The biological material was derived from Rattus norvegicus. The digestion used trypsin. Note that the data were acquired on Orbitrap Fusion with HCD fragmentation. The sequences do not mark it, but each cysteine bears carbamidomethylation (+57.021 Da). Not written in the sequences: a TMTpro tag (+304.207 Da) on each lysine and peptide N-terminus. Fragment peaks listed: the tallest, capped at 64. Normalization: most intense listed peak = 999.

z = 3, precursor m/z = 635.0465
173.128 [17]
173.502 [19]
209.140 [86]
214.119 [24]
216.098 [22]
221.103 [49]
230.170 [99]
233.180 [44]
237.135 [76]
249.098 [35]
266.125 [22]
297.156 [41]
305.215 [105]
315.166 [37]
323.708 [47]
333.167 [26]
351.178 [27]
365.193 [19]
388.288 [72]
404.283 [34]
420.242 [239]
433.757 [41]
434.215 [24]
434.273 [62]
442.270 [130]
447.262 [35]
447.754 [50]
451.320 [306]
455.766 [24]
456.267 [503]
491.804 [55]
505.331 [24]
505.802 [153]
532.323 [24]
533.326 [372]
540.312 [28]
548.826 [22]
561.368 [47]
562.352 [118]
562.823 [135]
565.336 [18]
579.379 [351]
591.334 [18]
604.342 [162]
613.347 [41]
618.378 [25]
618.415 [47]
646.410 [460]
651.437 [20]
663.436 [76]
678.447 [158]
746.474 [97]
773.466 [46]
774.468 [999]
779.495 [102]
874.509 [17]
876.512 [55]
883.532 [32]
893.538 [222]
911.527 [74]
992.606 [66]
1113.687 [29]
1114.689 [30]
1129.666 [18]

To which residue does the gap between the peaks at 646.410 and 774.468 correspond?
The difference is 128.058, which corresponds to glutamine (Q), residue mass 128.059.

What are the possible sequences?
DLLQHVNTVQK (99%)

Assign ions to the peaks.
y1+ +K at 451.32, y2+ +Q at 579.38, y3+ +V at 678.45, y4+ +T at 779.50, y5+ +N at 893.54, y6+ +V at 992.61, y7+ +H at 1129.67, y7++ at 565.34, b1+ +D at 420.24, b2+ +L at 533.33, b3+ +L at 646.41, b4+ +Q at 774.47, b5+ +H at 911.53, b5++ at 456.27, b6++ +V at 505.80, b7++ +N at 562.82, b8++ +T at 613.35, y2-H2O+ at 561.37, y2-NH3+ at 562.35, y5-NH3+ at 876.51, b5-H2O++ at 447.26, b5-NH3++ at 447.75, b8-H2O++ at 604.34, a2+ at 505.33, a3+ at 618.42, a4+ at 746.47, a5+ at 883.53, internal HV-CO at 209.14, internal VN at 214.12, internal NT at 216.10, internal HV at 237.14, internal QH at 266.13, internal VNT-H2O at 297.16, internal VNT at 315.17, internal HVN at 351.18, internal QHV at 365.19, cleaved tag at 305.22

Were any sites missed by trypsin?
Missed cleavages: none.

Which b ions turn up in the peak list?
b1, b2, b3, b4, b5, b6, b7 and b8.